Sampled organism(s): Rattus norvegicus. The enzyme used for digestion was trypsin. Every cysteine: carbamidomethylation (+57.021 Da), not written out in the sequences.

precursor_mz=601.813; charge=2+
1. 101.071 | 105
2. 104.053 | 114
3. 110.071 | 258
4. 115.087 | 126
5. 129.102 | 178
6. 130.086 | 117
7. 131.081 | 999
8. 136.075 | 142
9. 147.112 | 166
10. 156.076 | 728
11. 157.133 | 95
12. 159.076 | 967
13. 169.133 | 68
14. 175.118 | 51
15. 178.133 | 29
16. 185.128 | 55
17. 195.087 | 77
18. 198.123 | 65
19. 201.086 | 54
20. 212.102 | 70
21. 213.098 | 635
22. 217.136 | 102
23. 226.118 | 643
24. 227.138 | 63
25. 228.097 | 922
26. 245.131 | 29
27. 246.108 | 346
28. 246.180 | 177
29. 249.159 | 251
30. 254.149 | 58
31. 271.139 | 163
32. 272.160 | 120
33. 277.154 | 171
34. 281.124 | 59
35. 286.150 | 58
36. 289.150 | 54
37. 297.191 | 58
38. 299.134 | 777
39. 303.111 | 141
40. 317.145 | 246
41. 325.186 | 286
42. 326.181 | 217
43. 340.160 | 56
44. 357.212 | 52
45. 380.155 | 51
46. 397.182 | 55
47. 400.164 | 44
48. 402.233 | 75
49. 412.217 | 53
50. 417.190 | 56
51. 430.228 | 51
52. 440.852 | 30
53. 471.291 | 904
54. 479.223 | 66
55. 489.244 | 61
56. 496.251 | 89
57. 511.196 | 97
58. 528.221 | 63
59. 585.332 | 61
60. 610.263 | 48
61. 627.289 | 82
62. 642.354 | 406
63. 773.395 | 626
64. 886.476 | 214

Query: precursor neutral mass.
1201.611 Da, the result of (m/z minus 1.00728) times 2.

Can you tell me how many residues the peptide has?
12 residues long.

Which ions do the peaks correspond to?
147.11: y1 +K; 246.18: y2 +V; 471.29: y4 +PQ; 585.33: y5 +N; 642.35: y6 +G; 773.40: y7 +M; 886.48: y8 +I; 159.08: b2 +SA; 246.11: b3 +S; 317.15: b4 +A; 430.23: b5 +I; 129.10: y1-H2O; 130.09: y1-NH3; 357.21: y3-NH3; 228.10: b3-H2O; 299.13: b4-H2O; 412.22: b5-H2O; 131.08: a2; 289.15: a4; 402.23: a5; 157.13: AI-CO internal; 185.13: AI internal; 198.12: PQ-CO internal; 212.10: NP internal; 217.14: IM-CO internal; 226.12: PQ internal; 245.13: IM internal; 254.15: SAI-H2O internal; 272.16: SAI internal; 303.11: MGN internal; 325.19: PQV internal; 340.16: NPQ internal; 397.18: GNPQ internal; 400.16: MGNP internal; 101.07: imm(Q); 104.05: imm(M)

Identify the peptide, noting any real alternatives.
1. SASAIMGNPQVK (0.99)